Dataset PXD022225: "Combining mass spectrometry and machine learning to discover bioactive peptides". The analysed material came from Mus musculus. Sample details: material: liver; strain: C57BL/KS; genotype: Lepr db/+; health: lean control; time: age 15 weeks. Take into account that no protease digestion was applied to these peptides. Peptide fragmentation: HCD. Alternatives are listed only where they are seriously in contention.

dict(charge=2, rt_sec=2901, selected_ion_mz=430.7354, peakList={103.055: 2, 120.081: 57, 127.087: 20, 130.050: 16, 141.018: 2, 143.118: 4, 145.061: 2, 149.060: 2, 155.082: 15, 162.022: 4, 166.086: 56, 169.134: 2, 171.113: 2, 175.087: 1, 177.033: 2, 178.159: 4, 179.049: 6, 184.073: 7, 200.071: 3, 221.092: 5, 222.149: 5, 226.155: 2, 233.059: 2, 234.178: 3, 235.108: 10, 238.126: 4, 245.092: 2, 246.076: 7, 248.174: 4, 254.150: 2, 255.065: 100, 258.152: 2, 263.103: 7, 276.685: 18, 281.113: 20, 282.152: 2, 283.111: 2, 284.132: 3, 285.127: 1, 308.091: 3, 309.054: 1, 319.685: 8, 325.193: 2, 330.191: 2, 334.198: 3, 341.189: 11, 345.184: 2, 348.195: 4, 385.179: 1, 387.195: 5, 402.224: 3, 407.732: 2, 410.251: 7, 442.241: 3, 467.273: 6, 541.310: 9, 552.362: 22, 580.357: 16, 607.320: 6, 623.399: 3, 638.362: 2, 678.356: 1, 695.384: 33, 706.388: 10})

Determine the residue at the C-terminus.
Phenylalanine, written F.

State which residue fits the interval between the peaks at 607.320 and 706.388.
Gap: 99.068 | Match: valine (V) | Residue mass: 99.068

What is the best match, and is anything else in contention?
GPVRGIDF
Confidence: high
Next best: none found

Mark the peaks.
120.081 (imm. F), 166.086 (y1+), 695.384 (b7+), 552.362 (a6+), 127.087 (a2+), 281.113 (y2+), 580.357 (b6+), 155.082 (b2+), 706.388 (y6+), 410.251 (b4+), 263.103 (y2-H2O+), 607.320 (y5+), 467.273 (b5+), 143.118 (int GI-CO), 348.195 (b7++), 442.241 (int RGID), 402.224 (y7++), 171.113 (int GI), 638.362 (int PVRGID), 226.155 (a3+), 345.184 (y6-NH3++), 254.150 (b3+), 678.356 (b7-NH3+)